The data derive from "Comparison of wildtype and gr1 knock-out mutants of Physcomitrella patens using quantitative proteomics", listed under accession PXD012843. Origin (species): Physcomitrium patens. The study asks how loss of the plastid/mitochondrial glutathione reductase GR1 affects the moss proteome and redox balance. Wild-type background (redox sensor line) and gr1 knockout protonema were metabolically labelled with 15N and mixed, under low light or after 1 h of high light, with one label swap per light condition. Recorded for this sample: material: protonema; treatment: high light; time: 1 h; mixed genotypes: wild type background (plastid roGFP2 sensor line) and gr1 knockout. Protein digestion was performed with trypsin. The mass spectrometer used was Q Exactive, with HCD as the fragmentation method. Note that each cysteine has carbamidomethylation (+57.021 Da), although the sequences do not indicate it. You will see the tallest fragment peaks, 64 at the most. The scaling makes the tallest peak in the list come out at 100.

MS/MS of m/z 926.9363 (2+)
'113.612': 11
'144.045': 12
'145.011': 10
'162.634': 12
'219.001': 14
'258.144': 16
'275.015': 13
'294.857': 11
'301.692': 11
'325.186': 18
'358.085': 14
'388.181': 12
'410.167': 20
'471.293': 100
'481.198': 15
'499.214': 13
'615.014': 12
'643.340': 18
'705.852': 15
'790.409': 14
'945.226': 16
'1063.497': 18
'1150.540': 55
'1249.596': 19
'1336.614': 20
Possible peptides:
* EASGTASVSDSAFGDPVQK, 90%
PTMs: none
Calculated mass: 1851.8487 Da
Precursor error: +5.1 ppm
Measured neutral mass: 1851.858 Da
Stretches of unproven order: E1-A6, D10-A12, G14-D15, P16-K19
Explained peaks:
mz,ion
258.144,y(2)-NH3
325.186,internal PVQ
471.293,y(4)
499.214,b(6)-H2O
643.340,y(6)
790.409,y(7)
1063.497,y(10)
1150.540,y(11)
1249.596,y(12)
1336.614,y(13)